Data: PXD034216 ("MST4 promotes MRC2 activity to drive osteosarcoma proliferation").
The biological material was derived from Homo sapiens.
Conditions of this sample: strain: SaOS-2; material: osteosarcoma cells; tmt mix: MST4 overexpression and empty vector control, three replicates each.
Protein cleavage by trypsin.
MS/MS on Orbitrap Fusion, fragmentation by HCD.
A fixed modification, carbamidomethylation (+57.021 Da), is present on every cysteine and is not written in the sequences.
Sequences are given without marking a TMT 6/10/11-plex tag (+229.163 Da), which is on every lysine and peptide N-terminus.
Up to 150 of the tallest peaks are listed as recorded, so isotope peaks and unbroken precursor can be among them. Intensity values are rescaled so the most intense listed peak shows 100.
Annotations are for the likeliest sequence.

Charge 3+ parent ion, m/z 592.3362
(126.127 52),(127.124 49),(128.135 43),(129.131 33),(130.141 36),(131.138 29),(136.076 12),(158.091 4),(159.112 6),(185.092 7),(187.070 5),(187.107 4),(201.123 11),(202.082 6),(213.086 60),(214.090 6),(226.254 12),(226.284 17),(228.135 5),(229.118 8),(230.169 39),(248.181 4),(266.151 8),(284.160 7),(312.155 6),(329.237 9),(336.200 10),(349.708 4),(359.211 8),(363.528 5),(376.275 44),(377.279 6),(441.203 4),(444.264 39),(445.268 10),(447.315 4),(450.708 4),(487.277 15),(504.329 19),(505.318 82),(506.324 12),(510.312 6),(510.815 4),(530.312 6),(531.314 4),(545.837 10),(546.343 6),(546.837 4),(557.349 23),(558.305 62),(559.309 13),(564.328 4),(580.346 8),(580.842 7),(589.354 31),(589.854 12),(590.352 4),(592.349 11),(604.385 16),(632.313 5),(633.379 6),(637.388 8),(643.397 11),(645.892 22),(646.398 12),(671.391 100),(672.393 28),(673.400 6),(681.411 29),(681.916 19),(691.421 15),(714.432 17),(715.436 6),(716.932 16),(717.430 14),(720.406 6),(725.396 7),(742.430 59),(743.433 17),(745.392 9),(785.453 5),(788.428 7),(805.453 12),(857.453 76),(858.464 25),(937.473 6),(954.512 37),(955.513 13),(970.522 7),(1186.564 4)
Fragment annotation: reporter ion at 126.127, reporter ion at 127.124, reporter ion at 128.135, reporter ion at 129.131, reporter ion at 130.141, reporter ion at 131.138, int(SV-CO) at 159.112, int(AD) at 187.070, int(SV) at 187.107, int(DL-CO) at 201.123, int(NS) at 202.082, int(LN) at 228.135, int(DL) at 229.118, cleaved tag at 230.169, b1+ at 359.211, y1+ at 376.275, y1+ isotope at 377.279, b2+ at 487.277, y2+ at 505.318, y2+ isotope at 506.324, a3+ at 530.312, a3+ isotope at 531.314, b3+ at 558.305, b3+ isotope at 559.309, y3+ at 604.385, a4+ at 643.397, b4+ at 671.391, b4+ isotope at 672.393, b4+ 2nd isotope at 673.400, y4+ at 691.421, a5+ at 714.432, a5+ isotope at 715.436, b5-NH3+ at 725.396, b5+ at 742.430, b5+ isotope at 743.433, y5-NH3+ at 788.428, y5+ at 805.453, b6+ at 857.453, b6+ isotope at 858.464
Possible sequences:
#1 EQALADLNSVEK (99%)
Modifications: only the fixed ones
Error: -0.6 ppm
Cleavages seen: 11 of 11
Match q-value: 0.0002
Protein: Transforming acidic coiled-coil-containing protein 2 (TACC2, O95359)
Location: 2819-2830
Organism: Homo sapiens
Residues whose order the peaks leave open: none